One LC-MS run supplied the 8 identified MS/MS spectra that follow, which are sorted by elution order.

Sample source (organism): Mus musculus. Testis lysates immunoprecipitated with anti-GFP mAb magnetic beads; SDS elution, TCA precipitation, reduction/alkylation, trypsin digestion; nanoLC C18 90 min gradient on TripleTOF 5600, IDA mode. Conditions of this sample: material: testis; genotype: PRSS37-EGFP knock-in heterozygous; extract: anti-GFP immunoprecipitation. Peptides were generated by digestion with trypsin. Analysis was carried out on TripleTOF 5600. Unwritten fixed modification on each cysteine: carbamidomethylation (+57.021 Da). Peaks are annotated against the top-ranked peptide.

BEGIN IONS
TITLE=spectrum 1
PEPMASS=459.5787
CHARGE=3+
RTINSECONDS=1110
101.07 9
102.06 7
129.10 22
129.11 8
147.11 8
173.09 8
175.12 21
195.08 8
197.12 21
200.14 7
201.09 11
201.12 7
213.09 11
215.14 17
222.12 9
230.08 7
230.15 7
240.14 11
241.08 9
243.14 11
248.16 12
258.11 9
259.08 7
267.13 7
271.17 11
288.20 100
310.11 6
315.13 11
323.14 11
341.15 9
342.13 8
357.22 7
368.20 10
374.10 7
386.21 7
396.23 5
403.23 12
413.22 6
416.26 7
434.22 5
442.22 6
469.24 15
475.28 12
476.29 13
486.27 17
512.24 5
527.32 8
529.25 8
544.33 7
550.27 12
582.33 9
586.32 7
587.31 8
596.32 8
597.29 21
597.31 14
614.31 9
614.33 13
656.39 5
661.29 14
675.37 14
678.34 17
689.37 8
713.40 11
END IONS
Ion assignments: y1+ (175.12), y2+ (288.20), y3+ (403.23), y4+ (550.27), y5+ (678.34), y2-NH3+ (271.17), y3-NH3+ (386.21), y4-NH3++ (267.13), y5-CH4SO+ (614.33), y5-NH3+ (661.29), y6-CH4SO+ (713.40), b5-H2O+ (582.33), immonium R (129.11)
Putative IDs: {"LKQETVQM(ox)DIR": "very high, 99%"}
Monoisotopic mass: 1375.7130 Da | Precursor neutral mass: 1375.714 Da

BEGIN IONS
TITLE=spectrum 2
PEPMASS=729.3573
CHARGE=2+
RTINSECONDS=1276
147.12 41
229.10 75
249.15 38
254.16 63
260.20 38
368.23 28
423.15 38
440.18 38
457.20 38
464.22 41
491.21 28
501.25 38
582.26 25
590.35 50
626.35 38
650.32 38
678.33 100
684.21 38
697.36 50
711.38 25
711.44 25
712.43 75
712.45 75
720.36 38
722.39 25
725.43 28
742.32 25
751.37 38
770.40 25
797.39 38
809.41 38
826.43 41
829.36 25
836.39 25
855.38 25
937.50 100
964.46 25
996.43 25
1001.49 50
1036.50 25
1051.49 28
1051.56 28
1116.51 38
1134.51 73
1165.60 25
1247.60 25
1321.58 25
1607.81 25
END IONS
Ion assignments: y2+ (260.20), y8+ (1001.49), y8++ (501.25), y9+ (1116.51), b2+ (229.10), b4+ (457.20), y8-CH4SO+ (937.50), y10-CH4SO+ (1165.60), b4-NH3+ (440.18), prec-H2O++ (720.36)
Putative IDs: {"NNLDPDRM(ox)PEIK": "high, 90%"}
Monoisotopic mass: 1456.6980 Da | Precursor neutral mass: 1456.700 Da

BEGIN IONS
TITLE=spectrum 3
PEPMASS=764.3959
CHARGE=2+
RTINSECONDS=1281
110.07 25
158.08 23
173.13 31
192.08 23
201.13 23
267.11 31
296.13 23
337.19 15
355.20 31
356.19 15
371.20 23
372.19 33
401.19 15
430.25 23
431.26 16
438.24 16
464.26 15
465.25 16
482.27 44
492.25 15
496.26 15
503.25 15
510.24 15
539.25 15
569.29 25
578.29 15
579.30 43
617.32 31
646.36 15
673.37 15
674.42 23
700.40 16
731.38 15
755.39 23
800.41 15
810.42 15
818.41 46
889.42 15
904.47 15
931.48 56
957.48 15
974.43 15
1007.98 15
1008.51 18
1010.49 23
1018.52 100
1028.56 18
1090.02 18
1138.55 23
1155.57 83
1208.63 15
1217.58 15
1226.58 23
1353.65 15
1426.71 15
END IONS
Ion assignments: y5+ (617.32), y6+ (731.38), y7+ (818.41), y8+ (931.48), y9+ (1018.52), y10+ (1155.57), y10++ (578.29), b2+ (201.13), b10+ (1010.49), b13+ (1353.65), y3-H2O+ (372.19), y7-H2O+ (800.41), y7-NH3++ (401.19), y10-NH3+ (1138.55), y10-H2O++ (569.29), y11-H2O+ (1208.63), b4-H2O+ (355.20), b5-H2O+ (492.25), b6-H2O+ (579.30), prec-H2O++ (755.39), int(AHS) (296.13), immonium H (110.07)
Putative IDs: {"SLTAHSISNVQQSR": "very high, 99%"}
Monoisotopic mass: 1526.7801 Da | Precursor neutral mass: 1526.777 Da

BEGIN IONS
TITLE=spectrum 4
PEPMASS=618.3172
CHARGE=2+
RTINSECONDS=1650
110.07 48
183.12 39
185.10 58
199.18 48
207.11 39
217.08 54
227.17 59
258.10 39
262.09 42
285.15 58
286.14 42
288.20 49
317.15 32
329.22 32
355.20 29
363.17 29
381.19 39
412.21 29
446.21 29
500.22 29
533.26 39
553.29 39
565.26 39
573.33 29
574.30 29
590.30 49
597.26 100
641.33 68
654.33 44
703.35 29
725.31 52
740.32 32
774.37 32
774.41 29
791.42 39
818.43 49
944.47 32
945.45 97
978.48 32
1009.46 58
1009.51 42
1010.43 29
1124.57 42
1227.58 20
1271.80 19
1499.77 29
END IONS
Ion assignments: y3+ (381.19), y5+ (597.26), y6+ (725.31), y6++ (363.17), y9+ (1009.46), b2+ (227.17), y5-CH4SO+ (533.26), a2+ (199.18)
Putative IDs: {"LLGNLQSESM(ox)K": "high, 90%"}
Monoisotopic mass: 1234.6227 Da | Precursor neutral mass: 1234.620 Da

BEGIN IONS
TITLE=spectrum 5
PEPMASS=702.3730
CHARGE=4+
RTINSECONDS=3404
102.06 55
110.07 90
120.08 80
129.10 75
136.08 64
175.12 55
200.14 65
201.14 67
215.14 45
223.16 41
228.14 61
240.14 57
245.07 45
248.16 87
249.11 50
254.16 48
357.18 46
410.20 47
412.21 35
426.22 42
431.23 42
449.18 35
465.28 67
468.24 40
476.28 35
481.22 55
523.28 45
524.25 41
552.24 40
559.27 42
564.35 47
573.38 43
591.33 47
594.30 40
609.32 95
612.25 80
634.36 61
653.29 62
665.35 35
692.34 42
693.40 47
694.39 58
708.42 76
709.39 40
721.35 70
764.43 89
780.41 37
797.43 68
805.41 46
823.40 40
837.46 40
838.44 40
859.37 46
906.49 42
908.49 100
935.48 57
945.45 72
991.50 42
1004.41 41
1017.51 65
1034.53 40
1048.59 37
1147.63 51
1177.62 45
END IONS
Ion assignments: y2+ (248.16), y4+ (476.28), y6+ (692.34), y8+ (906.49), y9+ (1034.53), y10+ (1147.63), b7+ (609.32), b8+ (708.42), b9+ (837.46), b10+ (908.49), y1-H2O+ (129.10), y9-NH3+ (1017.51), y15-H2O++ (805.41), b7-H2O+ (591.33), int(PAA) (240.14), int(PKPAA) (465.28), int(PKPAAV) (564.35), immonium E (102.06), immonium H (110.07)
Putative IDs: {"GSPKPAAVEAVTAAGSQHIQTLTDEVTK": "high, 90%"}
Monoisotopic mass: 2805.4509 Da | Precursor neutral mass: 2805.463 Da

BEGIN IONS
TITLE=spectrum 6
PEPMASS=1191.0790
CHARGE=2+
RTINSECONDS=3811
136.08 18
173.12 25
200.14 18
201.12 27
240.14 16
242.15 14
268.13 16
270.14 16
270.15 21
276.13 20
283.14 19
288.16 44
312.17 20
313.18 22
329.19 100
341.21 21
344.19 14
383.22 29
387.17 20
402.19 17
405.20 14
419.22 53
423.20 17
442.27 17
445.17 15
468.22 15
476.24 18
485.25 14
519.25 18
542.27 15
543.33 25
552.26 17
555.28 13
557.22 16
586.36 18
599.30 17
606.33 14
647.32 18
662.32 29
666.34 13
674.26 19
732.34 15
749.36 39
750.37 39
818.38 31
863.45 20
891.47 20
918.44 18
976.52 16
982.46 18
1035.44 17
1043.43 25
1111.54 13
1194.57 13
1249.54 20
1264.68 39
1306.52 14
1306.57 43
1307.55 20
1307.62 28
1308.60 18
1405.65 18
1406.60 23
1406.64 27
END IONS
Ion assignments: y3+ (329.19), y4+ (442.27), y5+ (543.33), y7+ (818.38), y12+ (1249.54), y13+ (1306.57), y14+ (1405.65), b3+ (313.18), b7+ (863.45), b8+ (976.52), y3-NH3+ (312.17), int(QFF) (423.20)
Putative IDs: {"IAQQFFQLVGGSASECDTIPGR": "high, 90%"}
Monoisotopic mass: 2380.1481 Da | Precursor neutral mass: 2380.143 Da

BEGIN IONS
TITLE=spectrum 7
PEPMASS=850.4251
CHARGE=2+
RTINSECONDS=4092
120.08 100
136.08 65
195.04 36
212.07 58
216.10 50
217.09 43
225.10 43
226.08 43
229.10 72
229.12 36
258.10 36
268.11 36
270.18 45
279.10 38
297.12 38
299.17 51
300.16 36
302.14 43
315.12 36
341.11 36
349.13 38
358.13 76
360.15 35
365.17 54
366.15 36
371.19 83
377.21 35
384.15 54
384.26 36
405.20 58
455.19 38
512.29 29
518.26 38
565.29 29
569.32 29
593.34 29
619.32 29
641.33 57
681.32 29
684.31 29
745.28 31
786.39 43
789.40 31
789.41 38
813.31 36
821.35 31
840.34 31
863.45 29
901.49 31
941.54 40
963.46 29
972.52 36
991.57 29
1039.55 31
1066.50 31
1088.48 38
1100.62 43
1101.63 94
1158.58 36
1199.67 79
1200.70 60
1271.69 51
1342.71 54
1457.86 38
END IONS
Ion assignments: y5+ (641.33), y7+ (901.49), y8+ (972.52), y10+ (1158.58), y11+ (1271.69), y12+ (1342.71), b2+ (229.10), b3+ (358.13), b2-NH3+ (212.07), b3-NH3+ (341.11), int(ALDA) (371.19), immonium F (120.08), immonium Y (136.08)
Putative IDs: {"NNEALDAALFYLSMK": "very high, 99%"}
Monoisotopic mass: 1698.8287 Da | Precursor neutral mass: 1698.836 Da

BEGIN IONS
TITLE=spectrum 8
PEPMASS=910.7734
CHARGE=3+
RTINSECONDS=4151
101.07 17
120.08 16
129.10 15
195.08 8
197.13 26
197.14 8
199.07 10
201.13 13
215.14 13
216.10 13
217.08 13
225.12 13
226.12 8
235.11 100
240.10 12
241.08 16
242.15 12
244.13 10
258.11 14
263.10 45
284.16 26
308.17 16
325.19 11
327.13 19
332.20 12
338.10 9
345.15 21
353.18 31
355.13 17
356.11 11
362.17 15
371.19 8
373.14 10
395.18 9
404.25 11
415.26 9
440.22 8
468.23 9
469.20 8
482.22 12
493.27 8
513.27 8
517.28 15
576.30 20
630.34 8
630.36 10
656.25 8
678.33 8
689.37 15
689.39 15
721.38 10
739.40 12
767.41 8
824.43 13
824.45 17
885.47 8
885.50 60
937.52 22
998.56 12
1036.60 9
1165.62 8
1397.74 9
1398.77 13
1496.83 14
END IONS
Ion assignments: y3+ (332.20), y5+ (517.28), y6+ (630.36), y7+ (767.41), y8+ (824.43), y9+ (937.52), y10+ (1036.60), y11+ (1165.62), b3+ (371.19), y1-H2O+ (129.10), y2-NH3+ (201.13), b2-H2O+ (225.12), b3-H2O+ (353.18), b4-H2O+ (482.22), a2+ (215.14), int(IGH) (308.17), immonium F (120.08)
Putative IDs: {"ELQEDIQSMENTFEVIGHLANNAK": "high, 90%"}
Monoisotopic mass: 2729.2967 Da | Precursor neutral mass: 2729.298 Da